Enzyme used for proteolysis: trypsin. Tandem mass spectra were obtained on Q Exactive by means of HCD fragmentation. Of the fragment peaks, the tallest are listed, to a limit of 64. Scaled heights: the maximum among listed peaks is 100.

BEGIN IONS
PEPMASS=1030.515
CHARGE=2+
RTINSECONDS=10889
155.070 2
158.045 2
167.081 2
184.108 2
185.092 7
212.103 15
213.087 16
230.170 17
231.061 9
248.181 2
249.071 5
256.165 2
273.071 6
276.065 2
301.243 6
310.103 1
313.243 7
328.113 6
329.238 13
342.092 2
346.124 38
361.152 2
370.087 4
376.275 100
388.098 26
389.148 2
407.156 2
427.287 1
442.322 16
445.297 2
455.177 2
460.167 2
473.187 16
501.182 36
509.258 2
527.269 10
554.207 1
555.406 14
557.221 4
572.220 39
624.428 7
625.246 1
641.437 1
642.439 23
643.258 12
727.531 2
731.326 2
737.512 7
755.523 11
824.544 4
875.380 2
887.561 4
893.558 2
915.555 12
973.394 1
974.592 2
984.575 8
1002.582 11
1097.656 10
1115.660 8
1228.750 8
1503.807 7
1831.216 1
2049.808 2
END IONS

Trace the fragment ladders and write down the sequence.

For the precursor at m/z 1030.515 in charge state 2+, the neutral mass is 2059.015 Da.

For the y series, read from the C-terminus and start from water plus a proton (19.018):
y2 249.071: +230.053 = possibly D + D
y3 346.124: +97.053 = P
y4 460.167: +114.043 = N
y5 557.221: +97.054 = P
From: last y ion; to: whole peptide (MH+); difference: 1502.80 = a gap of unknown composition

b fragments, read from the N-terminus, starting with one proton (1.007):
b1 329.238: +328.231 = V with the terminal +229.16
b2 442.322: +113.084 = L/I
b3 555.406: +113.084 = L/I
b4 642.439: +87.033 = S
b5 755.523: +113.084 = L/I
b6 915.555: +160.032 = C(+57.02)
b7 1002.582: +87.027 = S
b8 1115.660: +113.078 = L/I
b9 1228.750: +113.090 = L/I
b11 1503.807: +275.057 = possibly C(+57.02) + D (order not shown)

What the steps support is (tmt)-VLLSLC(cam)SLL{275.057}PNP{230.053}; they leave the rest open. Any L could be I.

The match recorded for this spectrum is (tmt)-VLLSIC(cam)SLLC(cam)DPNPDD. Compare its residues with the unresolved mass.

The gap of 275.057 is C(cam)D, calculated 275.058.
The gap of 230.053 is DD, calculated 230.054.
Its calculated mass is 2059.017 Da, and the precursor gives 2059.015.

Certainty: confident, 99%
Assigned peaks:
230.170: intact tag
231.061: y2-18
249.071: y2
301.243: a1
328.113: y3-18
329.238: b1
346.124: y3
361.152: internal-SIC(cam)
389.148: internal-LC(cam)D
442.322: b2
460.167: y4
555.406: b3
557.221: y5
624.428: b4-18
642.439: b4
727.531: a5
737.512: b5-18
755.523: b5
887.561: a6
915.555: b6
974.592: a7
984.575: b7-18
1002.582: b7
1097.656: b8-18
1115.660: b8
1228.750: b9
1503.807: b11